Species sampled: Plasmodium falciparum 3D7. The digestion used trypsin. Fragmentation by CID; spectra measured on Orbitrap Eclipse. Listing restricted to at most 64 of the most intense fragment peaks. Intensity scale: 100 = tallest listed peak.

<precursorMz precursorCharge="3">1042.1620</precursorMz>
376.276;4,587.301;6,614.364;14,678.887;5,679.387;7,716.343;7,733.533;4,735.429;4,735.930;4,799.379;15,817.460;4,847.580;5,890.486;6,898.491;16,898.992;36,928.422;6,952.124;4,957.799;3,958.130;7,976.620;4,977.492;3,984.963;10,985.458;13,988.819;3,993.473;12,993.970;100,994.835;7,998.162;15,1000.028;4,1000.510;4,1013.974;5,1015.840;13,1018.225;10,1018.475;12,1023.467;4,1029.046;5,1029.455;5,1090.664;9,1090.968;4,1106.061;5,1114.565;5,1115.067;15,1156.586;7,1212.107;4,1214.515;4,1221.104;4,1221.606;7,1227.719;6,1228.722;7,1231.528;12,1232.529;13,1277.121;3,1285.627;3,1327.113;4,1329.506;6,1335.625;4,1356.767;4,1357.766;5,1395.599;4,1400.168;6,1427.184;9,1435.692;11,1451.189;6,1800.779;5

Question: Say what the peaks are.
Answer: 898.491 -> y(10)++; 799.379 -> b(5)-H3PO4; 614.364 -> y(6)++; 1232.529 -> b(9)-H3PO4 13C; 1231.528 -> b(9)-H3PO4; 1090.664 -> y(5); 716.343 -> b(4); 1228.722 -> y(6) 13C; 679.387 -> y(7)++ 13C; 1329.506 -> b(9); 1227.719 -> y(6); 587.301 -> b(3); 928.422 -> b(6)-H3PO4; 1114.565 -> y(14)++; 1357.766 -> y(7) 13C; 1106.061 -> y(14)-NH3++; 847.580 -> y(3); 678.887 -> y(7)++; 733.533 -> y(2); 735.930 -> y(8)++ 13C; 735.429 -> y(8)++; 1356.767 -> y(7); 976.620 -> y(4); 376.276 -> y(1)

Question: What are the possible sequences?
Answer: (+229.16)-NNEET(+79.97)ETSDYYIEHNENK(+229.16)K(+229.16)
Certainty: fairly confident

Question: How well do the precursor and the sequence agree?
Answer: Calculated m/z 1042.1620 implies an error of 0.0 ppm.